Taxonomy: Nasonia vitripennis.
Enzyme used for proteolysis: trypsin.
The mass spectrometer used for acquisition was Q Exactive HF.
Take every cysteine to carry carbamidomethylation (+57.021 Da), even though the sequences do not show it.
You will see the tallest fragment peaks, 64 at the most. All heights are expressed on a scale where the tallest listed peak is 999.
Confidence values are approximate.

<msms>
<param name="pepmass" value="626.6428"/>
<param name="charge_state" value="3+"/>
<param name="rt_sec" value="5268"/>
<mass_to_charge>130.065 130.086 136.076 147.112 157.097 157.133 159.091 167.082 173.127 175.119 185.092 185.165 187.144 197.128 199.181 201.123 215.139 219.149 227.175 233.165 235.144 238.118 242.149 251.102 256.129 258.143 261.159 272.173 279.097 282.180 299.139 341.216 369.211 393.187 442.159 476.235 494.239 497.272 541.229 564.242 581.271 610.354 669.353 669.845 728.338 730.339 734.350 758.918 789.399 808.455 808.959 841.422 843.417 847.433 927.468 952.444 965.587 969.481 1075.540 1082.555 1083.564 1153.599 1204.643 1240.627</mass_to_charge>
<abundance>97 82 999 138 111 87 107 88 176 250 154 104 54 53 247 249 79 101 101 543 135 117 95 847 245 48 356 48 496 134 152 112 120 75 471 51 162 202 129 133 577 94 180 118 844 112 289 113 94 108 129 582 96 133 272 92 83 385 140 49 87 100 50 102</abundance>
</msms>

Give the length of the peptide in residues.
A total of 16 residues.

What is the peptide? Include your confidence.
DYYVPSALQLFSTSMR
Match probability: 99%

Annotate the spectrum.
imm Y at 136.076 | int PS-CO at 157.097 | int PS-H2O at 167.082 | y1 at 175.119 | int PS at 185.092 | int VP at 197.128 | int LF-CO at 233.165 | int PSA-H2O at 238.118 | int LQ at 242.149 | a2 at 251.102 | int PSA at 256.129 | int LF at 261.159 | b2 at 279.097 | int PSAL at 369.211 | y3 at 393.187 | b3 at 442.159 | y4 at 494.239 | int PSALQ at 497.272 | b4 at 541.229 | y5-NH3 at 564.242 | y5 at 581.271 | int PSALQL at 610.354 | y12²⁺ at 669.353 | y6 at 728.338 | y7 at 841.422 | y8 at 969.481 | y9 at 1082.555 | y10 at 1153.599 | y11 at 1240.627

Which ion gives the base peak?
The identity of the m/z 136.076 peak is imm Y: the immonium ion of tyrosine.